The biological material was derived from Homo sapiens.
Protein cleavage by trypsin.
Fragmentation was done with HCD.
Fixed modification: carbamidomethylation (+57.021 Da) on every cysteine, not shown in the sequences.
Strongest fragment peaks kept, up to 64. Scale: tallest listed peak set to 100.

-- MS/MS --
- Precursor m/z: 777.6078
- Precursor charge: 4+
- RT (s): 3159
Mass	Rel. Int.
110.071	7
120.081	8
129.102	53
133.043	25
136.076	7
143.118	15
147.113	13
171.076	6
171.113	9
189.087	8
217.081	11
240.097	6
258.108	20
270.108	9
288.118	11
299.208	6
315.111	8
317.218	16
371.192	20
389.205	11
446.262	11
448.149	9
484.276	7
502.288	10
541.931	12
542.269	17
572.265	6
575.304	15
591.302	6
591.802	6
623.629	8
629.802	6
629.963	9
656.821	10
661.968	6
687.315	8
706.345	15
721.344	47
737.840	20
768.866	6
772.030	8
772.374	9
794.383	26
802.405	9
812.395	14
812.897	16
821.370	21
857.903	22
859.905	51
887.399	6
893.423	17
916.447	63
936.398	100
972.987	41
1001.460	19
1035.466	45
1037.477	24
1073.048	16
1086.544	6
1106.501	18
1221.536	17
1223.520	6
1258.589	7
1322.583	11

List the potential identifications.
1. GIKPQKDPDMAMEICATDAVDDMEEGLK, 0.99

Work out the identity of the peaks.
129.102 [y1-H2O]; 133.043 [imm. C(cam)]; 143.118 [a2]; 147.113 [y1]; 171.113 [b2]; 189.087 [int(TD-CO)]; 217.081 [int(TD)]; 270.108 [int(ATD-H2O)]; 288.118 [int(ATD)]; 299.208 [b3]; 317.218 [y3]; 446.262 [y4]; 448.149 [int(CATD)]; 572.265 [b15^3+]; 575.304 [y5]; 591.302 [b11^2+]; 591.802 [b11^2+ isotope]; 656.821 [b12^2+]; 706.345 [y6]; 721.344 [b13^2+]; 821.370 [y7]; 857.903 [b15^2+]; 893.423 [b16^2+]; 936.398 [y8]; 1001.460 [b18^2+]; 1035.466 [y9]; 1106.501 [y10]; 1221.536 [y11]; 1322.583 [y12]

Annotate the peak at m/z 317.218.
The peak at m/z 317.218 comes from y3, that is, the last 3 residues (GLK), charge 1+.

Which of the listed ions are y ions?
y1, y3, y4, y5, y6, y7, y8, y9, y10, y11 and y12.

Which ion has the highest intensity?
That peak, m/z 936.398, is y8: the last 8 residues (DDMEEGLK), charge 1+.

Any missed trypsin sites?
1 found, after K6.